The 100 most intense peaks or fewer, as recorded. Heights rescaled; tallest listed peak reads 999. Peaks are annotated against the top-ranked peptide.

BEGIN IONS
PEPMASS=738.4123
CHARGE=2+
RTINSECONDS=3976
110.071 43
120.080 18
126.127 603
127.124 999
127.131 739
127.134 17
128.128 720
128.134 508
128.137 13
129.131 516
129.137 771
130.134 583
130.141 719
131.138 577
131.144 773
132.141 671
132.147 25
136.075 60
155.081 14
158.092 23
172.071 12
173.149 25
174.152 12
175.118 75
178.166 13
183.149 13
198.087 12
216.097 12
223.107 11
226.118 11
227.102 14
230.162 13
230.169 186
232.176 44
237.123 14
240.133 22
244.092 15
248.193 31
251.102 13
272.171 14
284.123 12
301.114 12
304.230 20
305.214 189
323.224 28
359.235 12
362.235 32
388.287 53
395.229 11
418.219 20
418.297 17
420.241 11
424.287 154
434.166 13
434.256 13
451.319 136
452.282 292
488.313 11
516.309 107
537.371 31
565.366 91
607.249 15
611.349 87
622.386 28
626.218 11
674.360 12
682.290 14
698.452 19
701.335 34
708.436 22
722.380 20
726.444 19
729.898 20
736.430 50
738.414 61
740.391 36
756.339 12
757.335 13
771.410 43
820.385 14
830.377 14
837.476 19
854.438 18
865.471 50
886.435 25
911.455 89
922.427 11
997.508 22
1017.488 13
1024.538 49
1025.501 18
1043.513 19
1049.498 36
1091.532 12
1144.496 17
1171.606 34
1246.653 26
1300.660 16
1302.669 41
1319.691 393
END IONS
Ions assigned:
  120.080 Imm-F
  126.127 reporter
  127.124 reporter
  127.131 reporter
  127.134 reporter
  128.128 reporter
  128.134 reporter
  128.137 reporter
  129.131 reporter
  129.137 reporter
  130.134 reporter
  130.141 reporter
  131.138 reporter
  131.144 reporter
  132.141 reporter
  132.147 reporter
  301.114 internal GNE
  305.214 whole tag
  424.287 a1+
  451.319 y1+
  452.282 b1+
  537.371 a2+
  565.366 b2+
  611.349 y2+
  622.386 b3+
  708.436 a4+
  722.380 y3-H2O+
  729.898 p-NH3++
  736.430 b4+
  738.414 p++
  740.391 y3+
  837.476 a5+
  854.438 y4+
  865.471 b5+
  911.455 y5+
  997.508 a6+
  1024.538 y6+
  1025.501 b6+
Possible peptides:
1. (tmtpro)-FIGNEC(cam)K(tmtpro) - 99%
Modifications: a TMTpro tag on the N-terminus, carbamidomethylation on C6 and a TMTpro tag on K7
Molecular formula: C53[13C]14H108N12[15N]4O18S
Calculated monoisotopic mass: 1474.8099 Da
Precursor error: +0.1 ppm
Share of listed intensity explained: 84%
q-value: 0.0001
Source protein: Stalled ribosome sensor GCN1 (Gcn1, E9PVA8)
Taxon: Mus musculus
Measured neutral mass: 1474.810 Da
Order not shown by the fragments: none

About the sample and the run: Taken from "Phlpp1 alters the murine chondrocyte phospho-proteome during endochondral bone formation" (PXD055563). Species: Mus musculus. Conditions of this sample: material: chondrocytes; extract: total protein (unenriched); fraction: 12. Digestion: trypsin. For these measurements the instrument was Orbitrap Fusion Lumos.